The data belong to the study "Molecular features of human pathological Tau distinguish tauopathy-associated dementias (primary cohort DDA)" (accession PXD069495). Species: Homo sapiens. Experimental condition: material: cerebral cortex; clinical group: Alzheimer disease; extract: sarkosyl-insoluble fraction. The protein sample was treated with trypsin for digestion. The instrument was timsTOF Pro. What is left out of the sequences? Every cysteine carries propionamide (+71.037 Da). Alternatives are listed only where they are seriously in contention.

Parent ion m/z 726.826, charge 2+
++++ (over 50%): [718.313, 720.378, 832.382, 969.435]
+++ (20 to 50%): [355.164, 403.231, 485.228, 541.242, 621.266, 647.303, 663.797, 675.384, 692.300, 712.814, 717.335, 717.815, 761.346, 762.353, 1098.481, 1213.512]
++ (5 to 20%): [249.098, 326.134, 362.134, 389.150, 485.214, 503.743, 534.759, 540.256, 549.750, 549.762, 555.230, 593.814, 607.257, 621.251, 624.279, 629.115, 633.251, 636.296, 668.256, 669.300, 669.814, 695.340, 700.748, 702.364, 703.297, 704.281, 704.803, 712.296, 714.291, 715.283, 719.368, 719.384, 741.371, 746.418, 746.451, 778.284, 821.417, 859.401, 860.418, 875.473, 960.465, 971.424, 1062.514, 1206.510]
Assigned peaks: y7 = 675.384; y8 = 746.418; b7 = 778.284; b7-CH4SO = 714.291; precursor-H2O++ = 717.815; precursor-NH3++ = 718.313
Candidates, best first:
1. CGEM[Oxidation]AQAASAAVTR, 0.60
Neutral mass: 1451.637 Da